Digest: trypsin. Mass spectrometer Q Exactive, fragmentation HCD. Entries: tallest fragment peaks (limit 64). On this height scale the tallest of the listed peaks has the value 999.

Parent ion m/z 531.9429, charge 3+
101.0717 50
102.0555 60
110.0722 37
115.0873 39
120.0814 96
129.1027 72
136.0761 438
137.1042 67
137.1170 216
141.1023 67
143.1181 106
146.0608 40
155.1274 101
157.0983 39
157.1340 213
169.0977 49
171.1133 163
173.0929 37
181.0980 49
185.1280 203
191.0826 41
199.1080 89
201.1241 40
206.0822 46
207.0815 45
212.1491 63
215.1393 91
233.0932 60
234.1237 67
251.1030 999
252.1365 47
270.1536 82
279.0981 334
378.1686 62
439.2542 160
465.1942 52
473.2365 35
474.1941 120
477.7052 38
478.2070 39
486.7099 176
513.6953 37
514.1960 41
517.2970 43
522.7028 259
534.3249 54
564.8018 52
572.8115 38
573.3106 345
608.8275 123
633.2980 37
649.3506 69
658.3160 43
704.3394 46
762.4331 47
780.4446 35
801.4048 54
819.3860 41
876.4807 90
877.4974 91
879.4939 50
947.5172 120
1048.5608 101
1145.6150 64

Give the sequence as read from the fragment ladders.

Precursor neutral mass is 1592.807 Da (m/z 531.9429, charge state 3+).

Beginning at water plus a proton (19.018), read the y ions from the C-terminus:
y1 155.1274: +136.1096 = K(+8.01)
y2 270.1536: +115.0262 = D
y? 534.3249: +264.1713 = residues not identified by this step
y? 649.3506: +115.0257 = D
y? 762.4331: +113.0825 = L/I
y? 876.4807: +114.0476 = N
y? 947.5172: +71.0365 = A
y? 1048.5608: +101.0436 = T
y? 1145.6150: +97.0542 = P
Remainder from the last y ion to MH+: 448.20 = residues not identified by this step

Reading the b ions from the N-terminus, with a proton (1.007) as the start:
b2 279.0981: +278.0908 = a gap (could be D + Y, or F + M, or M + M(+15.99), in either order)
b3 378.1686: +99.0705 = V

Joining the ladders at b 378.1686 and y 1145.6150: 71.04 = A

So far the sequence reads [278.0908]VAPTANLD[264.1713]DK[Label:13C(6)15N(2)], with masses in place of the unread parts. Leu and Ile weigh the same, so both are written L.

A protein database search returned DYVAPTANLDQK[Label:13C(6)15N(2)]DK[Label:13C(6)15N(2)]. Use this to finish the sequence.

- DY: calculated 278.090, observed 278.0908
- QK[Label:13C(6)15N(2)]: calculated 264.168, observed 264.1713
Whole peptide: calculated 1592.802 Da, measured 1592.807.

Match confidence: firm, 99%
Interpreted peaks:
- y(1), 155.1274
- y(2), 270.1536
- y(4), 534.3249
- y(5), 649.3506
- y(6), 762.4331
- y(7), 876.4807
- y(8), 947.5172
- y(9), 1048.5608
- y(10), 1145.6150
- y(10)^2, 573.3106
- y(11)^2, 608.8275
- b(2), 279.0981
- b(3), 378.1686
- y(1)-18, 137.1170
- y(4)-17, 517.2970
- y(10)-17^2, 564.8018
- a(2), 251.1030
- int(AP-28), 141.1023
- int(VA-28), 143.1181
- int(AP), 169.0977
- int(VA), 171.1133
- int(TA), 173.0929
- int(PT-18), 181.0980
- int(PT), 199.1080
- immonium Q, 101.0717
- immonium Y, 136.0761